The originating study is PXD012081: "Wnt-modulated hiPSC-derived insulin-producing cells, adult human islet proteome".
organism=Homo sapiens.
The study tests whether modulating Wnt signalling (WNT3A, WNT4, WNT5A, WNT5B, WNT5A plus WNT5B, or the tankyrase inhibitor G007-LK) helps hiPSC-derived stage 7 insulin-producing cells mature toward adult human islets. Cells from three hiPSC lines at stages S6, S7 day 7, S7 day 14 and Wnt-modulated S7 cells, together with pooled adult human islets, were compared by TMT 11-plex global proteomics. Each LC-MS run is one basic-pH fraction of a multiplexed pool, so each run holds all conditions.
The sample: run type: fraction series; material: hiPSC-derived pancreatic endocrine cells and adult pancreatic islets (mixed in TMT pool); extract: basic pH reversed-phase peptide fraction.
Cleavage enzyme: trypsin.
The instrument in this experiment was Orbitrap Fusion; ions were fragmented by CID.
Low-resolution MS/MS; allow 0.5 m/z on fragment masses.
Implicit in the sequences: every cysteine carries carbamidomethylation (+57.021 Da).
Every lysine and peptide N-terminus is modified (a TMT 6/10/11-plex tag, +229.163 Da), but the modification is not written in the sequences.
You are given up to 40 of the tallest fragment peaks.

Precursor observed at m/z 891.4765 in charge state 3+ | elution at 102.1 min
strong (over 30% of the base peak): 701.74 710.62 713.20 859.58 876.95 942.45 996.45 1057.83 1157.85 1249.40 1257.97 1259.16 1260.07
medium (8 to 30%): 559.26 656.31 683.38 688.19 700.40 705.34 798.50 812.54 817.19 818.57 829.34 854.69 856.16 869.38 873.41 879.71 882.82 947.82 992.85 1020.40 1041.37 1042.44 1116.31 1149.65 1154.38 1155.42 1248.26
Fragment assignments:
y4	700.40
y5 +E	829.34
y6 +L	942.45
y7 +V	1041.37
y8 +L	1154.38
y11^2 +NGV	713.20
y16^2	992.85
y17^2 +E	1057.83
y17^3	705.34
y19^2 +AE	1157.85
b3 +EAE	559.26
b4 +E	688.19
b5 +E	817.19
b9	1248.26
b11^2 +NG	710.62
y4-17	683.38
y13-18^2	818.57
b8-17	1116.31
y10^2 or y16-18^3	656.31
y8 13C	1155.42
Candidate sequences: {"EAEEETTNDNGVLVLEPARK": "near certain"}
Mods: only the fixed ones
Formula: C108[13C]8H192N28[15N]2O41
Monoisotopic mass: 2671.4070 Da
Backbone bonds with an ion: 11 of 19
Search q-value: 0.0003
Protein match: Cell surface glycoprotein MUC18 (MCAM, P43121)
Position in protein: 293-312
Species: Homo sapiens
Order not shown by the fragments: A2-E3, T6-D9, N10-G11, P17-K20